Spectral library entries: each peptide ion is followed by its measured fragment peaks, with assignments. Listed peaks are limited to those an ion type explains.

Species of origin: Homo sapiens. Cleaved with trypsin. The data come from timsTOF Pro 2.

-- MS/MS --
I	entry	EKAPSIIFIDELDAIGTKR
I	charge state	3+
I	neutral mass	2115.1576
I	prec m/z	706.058
m/z (Th);int;label
461.278;38.6;y4
574.358;11.6;y5
626.352;16.9;b6
645.400;32.7;y6
739.428;20.2;b7
760.424;68.1;y7
873.510;15.2;y8
886.493;26.3;b8
1099.564;10.7;y10-H2O
1114.611;16.5;b10
1117.574;57.6;y10
1230.655;38.3;y11
1377.737;34.9;y12
1787.981;100.0;y16
1859.011;35.4;y17
Match probability: 0.99

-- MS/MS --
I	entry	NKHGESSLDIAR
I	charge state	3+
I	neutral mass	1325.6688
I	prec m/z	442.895
m/z (Th);int;label
246.154;9.0;y2
359.245;15.3;y3
362.185;13.0;y10+++
457.237;13.0;y4-NH3
474.265;100.0;y4
587.345;28.9;y5
653.295;6.4;b6
674.384;23.1;y6
722.317;21.3;b7-H2O
740.338;10.6;b7
743.398;5.1;y7-H2O
761.417;21.0;y7
835.402;6.3;b8-H2O
947.468;9.7;y9
Match probability: 0.99

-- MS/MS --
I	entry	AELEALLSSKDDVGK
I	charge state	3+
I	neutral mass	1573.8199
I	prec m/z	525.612
m/z (Th);int;label
418.209;10.0;y8++
443.209;7.6;b4
622.322;22.1;y12-H2O++
661.358;14.0;y6
748.376;27.7;y7
835.410;100.0;y8
930.481;12.6;y9-H2O
948.492;69.4;y9
1061.584;32.5;y10
1132.611;72.6;y11
1244.639;16.7;y12-NH3
1261.662;64.3;y12
1374.734;66.1;y13
Match probability: 0.99